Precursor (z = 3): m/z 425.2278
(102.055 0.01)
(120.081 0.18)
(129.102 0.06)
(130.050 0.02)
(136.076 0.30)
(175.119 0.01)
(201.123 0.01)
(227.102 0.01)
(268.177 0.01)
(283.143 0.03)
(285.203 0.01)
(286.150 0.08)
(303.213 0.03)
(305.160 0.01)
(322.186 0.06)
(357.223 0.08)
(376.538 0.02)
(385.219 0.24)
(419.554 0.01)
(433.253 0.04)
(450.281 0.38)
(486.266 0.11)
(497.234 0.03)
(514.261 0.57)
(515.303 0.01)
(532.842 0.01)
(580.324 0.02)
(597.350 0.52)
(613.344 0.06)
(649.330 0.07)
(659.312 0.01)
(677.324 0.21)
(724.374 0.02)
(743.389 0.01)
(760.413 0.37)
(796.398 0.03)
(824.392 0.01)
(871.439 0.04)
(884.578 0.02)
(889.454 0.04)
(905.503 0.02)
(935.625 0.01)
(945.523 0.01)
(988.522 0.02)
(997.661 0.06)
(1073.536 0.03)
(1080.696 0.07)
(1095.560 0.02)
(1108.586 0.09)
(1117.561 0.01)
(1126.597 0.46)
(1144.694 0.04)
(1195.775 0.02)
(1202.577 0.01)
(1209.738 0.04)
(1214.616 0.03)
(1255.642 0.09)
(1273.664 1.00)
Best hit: REVEYFKRF
How sure: secure, 99%
Elemental formula: C60H88N16O15
Calculated mass: 1272.6615 Da
Mass error: +0.1 ppm
Share of listed intensity explained: 79%
Fragment matches:
(102.055 0.01) [immonium E]
(120.081 0.18) [immonium F]
(129.102 0.06) [unknown]
(130.050 0.02) [unknown]
(136.076 0.30) [immonium Y]
(175.119 0.01) [unknown]
(201.123 0.01) [unknown]
(227.102 0.01) [unknown]
(268.177 0.01) [unknown]
(283.143 0.03) [unknown]
(285.203 0.01) [int KR]
(286.150 0.08) [b(2)]
(303.213 0.03) [unknown]
(305.160 0.01) [y(2)-NH3]
(322.186 0.06) [y(2)]
(357.223 0.08) [a(3)]
(376.538 0.02) [unknown]
(385.219 0.24) [b(3)]
(419.554 0.01) [precursor-NH3 3+]
(433.253 0.04) [y(3)-NH3]
(450.281 0.38) [y(3)]
(486.266 0.11) [a(4)]
(497.234 0.03) [b(4)-NH3]
(514.261 0.57) [b(4)]
(515.303 0.01) [unknown]
(532.842 0.01) [unknown]
(580.324 0.02) [y(4)-NH3]
(597.350 0.52) [y(4)]
(613.344 0.06) [unknown]
(649.330 0.07) [a(5)]
(659.312 0.01) [b(5)-H2O]
(677.324 0.21) [b(5)]
(724.374 0.02) [unknown]
(743.389 0.01) [y(5)-NH3]
(760.413 0.37) [y(5)]
(796.398 0.03) [a(6)]
(824.392 0.01) [b(6)]
(871.439 0.04) [y(6)-H2O]
(884.578 0.02) [unknown]
(889.454 0.04) [y(6)]
(905.503 0.02) [unknown]
(935.625 0.01) [unknown]
(945.523 0.01) [unknown]
(988.522 0.02) [y(7)]
(997.661 0.06) [unknown]
(1073.536 0.03) [unknown]
(1080.696 0.07) [unknown]
(1095.560 0.02) [unknown]
(1108.586 0.09) [b(8)]
(1117.561 0.01) [y(8)]
(1126.597 0.46) [unknown]
(1144.694 0.04) [unknown]
(1195.775 0.02) [unknown]
(1202.577 0.01) [unknown]
(1209.738 0.04) [unknown]
(1214.616 0.03) [unknown]
(1255.642 0.09) [unknown]
(1273.664 1.00) [precursor]

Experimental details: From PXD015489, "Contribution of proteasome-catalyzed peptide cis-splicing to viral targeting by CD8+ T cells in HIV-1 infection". organism=Homo sapiens. Recorded for this sample: strain: C8166; material: T cell line cells; treatment: uninfected; extract: HLA class I-bound peptides (W6/32 immunoprecipitation). No digest: the peptides were measured without adding a protease. Measurements were performed with Orbitrap Fusion Lumos as the instrument.